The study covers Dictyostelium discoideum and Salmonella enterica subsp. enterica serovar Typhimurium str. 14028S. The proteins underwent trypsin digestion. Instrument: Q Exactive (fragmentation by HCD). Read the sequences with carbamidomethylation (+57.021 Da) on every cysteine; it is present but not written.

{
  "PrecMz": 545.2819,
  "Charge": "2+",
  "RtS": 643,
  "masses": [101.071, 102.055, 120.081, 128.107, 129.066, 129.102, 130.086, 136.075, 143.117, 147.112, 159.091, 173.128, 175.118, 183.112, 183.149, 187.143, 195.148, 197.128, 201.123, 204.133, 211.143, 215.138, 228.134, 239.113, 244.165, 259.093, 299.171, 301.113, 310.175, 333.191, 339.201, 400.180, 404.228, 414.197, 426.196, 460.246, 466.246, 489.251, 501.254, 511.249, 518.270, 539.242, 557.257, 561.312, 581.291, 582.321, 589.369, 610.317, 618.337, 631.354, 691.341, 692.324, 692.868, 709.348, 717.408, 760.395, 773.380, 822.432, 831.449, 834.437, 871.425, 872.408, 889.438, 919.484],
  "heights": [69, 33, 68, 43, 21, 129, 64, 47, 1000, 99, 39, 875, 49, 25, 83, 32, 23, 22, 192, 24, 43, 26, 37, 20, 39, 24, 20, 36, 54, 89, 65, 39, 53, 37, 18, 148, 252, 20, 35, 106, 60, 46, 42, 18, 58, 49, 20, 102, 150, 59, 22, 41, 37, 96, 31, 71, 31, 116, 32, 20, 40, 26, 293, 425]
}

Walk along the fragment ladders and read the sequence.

The precursor, m/z 545.2819 with charge state 2+, has neutral mass 1088.549 Da.

We read the y series from the C-terminus, starting from water plus a proton (19.018):
y1 147.112: +128.094 = K
y2 333.191: +186.079 = W
y3 404.228: +71.037 = A
y4 518.270: +114.042 = N
y5 631.354: +113.084 = L/I
y6 760.395: +129.041 = E
y7 889.438: +129.043 = E
What is left from the last y ion to MH+: 200.12 = a gap, perhaps L/I + S, or T + V

These singly charged ions give only part of the sequence: [200.12 Da]EELNAWK. L stands for leucine or isoleucine, which have the same mass.

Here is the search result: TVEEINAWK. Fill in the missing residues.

200.12 = TV (calculated 200.116)
The peptide's calculated mass is 1088.550 Da.

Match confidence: almost certain
Ion assignments:
mz,ion
102.055,imm(E)
129.102,y1-18
130.086,y1-17
147.112,y1
159.091,imm(W)
173.128,a2
183.112,b2-18
201.123,b2
299.171,internal INA
333.191,y2
404.228,y3
518.270,y4
631.354,y5
760.395,y6
871.425,y7-18
872.408,y7-17
889.438,y7